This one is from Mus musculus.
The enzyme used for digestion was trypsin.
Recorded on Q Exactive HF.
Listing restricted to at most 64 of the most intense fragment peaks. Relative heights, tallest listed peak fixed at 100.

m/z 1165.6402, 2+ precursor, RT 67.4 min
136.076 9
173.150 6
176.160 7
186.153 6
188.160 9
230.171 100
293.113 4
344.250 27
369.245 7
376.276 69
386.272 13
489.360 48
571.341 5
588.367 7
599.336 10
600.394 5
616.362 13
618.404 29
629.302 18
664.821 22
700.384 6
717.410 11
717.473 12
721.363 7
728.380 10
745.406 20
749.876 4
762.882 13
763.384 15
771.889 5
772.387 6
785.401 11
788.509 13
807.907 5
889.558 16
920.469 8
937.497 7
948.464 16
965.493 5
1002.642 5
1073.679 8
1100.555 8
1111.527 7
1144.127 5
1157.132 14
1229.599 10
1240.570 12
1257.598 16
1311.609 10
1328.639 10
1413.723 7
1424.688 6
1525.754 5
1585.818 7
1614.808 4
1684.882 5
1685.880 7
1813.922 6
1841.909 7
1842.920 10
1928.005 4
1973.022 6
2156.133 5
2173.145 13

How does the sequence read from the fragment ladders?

In neutral form, the 2+ precursor at m/z 1165.6402 has a mass of 2329.266 Da.

We read the y series from the C-terminus, starting from water plus a proton (19.018):
y1 376.276: +357.258 = K(+229.16)
y2 489.360: +113.084 = L/I
y3 618.404: +129.044 = E
y4 717.473: +99.069 = V
y5 788.509: +71.036 = A
y6 889.558: +101.049 = T
y7 1002.642: +113.084 = L/I
y8 1073.679: +71.037 = A
Step from the last y ion to MH+: 1256.59 = a stretch that the mass alone does not identify

b ions, from the N-terminus, starting at a proton (1.007):
b1 386.272: +385.265 = R with the terminal +229.16
b3 616.362: +230.090 = tentatively E + T, or M + V, order unknown
b4 745.406: +129.044 = E
b6 965.493: +220.087 = tentatively G + Y, order unknown
b8 1257.598: +292.105 = tentatively E + Y, order unknown
b9 1328.639: +71.041 = A
b(n) 1841.909: +513.270 = a stretch that the mass alone does not identify
From the last b ion to the whole peptide (MH+, less water): 470.35 = tentatively K(+229.16) + L/I, order unknown

Reading, N- to C-terminus: (tmt)-R<230.090>E<220.087><292.105>ALTAVELK(tmt) (unresolved stretches are given as masses). Mass does not tell L from I, so L stands for either.

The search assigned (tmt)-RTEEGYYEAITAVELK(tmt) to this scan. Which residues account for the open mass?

TE weighs 230.090, for the gap of 230.090.
GY weighs 220.085, for the gap of 220.087.
YE weighs 292.106, for the gap of 292.105.
Its calculated mass is 2329.257 Da, and the precursor gives 2329.266.

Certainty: 99%
Explained peaks: [(136.076, "immonium Y"), (230.171, "whole tag"), (293.113, "YE internal"), (376.276, "y1"), (386.272, "b1"), (489.360, "y2"), (588.367, "a3"), (599.336, "b3-NH3"), (600.394, "y3-H2O"), (616.362, "b3"), (618.404, "y3"), (629.302, "b8++"), (664.821, "b9++"), (717.410, "a4"), (717.473, "y4"), (721.363, "b10++"), (728.380, "b4-NH3"), (745.406, "b4"), (762.882, "b11-H2O++"), (763.384, "b11-H2O++ isotope"), (771.889, "b11++"), (772.387, "b11++ isotope"), (785.401, "b5-NH3"), (788.509, "y5"), (889.558, "y6"), (937.497, "a6"), (948.464, "b6-NH3"), (965.493, "b6"), (1002.642, "y7"), (1073.679, "y8"), (1111.527, "b7-NH3"), (1157.132, "parent-NH3++"), (1229.599, "a8"), (1240.570, "b8-NH3"), (1257.598, "b8"), (1311.609, "b9-NH3"), (1328.639, "b9"), (1424.688, "b10-NH3"), (1525.754, "b11-NH3"), (1813.922, "a14"), (1841.909, "b14"), (1842.920, "b14 isotope")]